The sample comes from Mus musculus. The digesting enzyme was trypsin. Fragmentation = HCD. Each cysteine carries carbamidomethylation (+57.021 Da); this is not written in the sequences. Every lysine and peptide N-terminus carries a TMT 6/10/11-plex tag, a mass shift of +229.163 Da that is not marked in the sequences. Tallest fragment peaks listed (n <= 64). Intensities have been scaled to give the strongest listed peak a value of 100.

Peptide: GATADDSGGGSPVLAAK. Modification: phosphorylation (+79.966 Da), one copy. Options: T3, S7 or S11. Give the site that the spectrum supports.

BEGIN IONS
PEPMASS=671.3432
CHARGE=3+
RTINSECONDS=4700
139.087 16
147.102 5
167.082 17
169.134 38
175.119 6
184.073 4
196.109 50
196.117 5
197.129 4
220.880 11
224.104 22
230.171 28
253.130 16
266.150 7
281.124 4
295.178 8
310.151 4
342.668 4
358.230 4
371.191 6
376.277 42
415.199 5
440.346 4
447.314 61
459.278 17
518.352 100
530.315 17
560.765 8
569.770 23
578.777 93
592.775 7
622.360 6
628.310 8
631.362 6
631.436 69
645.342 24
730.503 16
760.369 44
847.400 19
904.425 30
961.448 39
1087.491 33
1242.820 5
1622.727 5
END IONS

Compatible with b(7) at 847.400, b(8) at 904.425 and b(9) at 961.448: S11. Not compatible: S7. b(6) at 760.369, b(8) at 904.425 and b(9) at 961.448 can be explained by S11 but not by T3. The site is S11: GATADDSGGGS[+79.9663]PVLAAK.

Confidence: 0.99
Ions assigned: y(1) +K at 376.277; y(2) +A at 447.314; y(3) +A at 518.352; y(4) +L at 631.436; y(5) +V at 730.503; b(2) +GA at 358.230; b(3) +T at 459.278; b(4) +A at 530.315; b(5) +D at 645.342; b(6) +D at 760.369; b(7) +S at 847.400; b(8) +G at 904.425; b(9) +G at 961.448; b(11)-98 at 1087.491; internal-PV-28 at 169.134; internal-PV at 197.129; whole tag at 230.171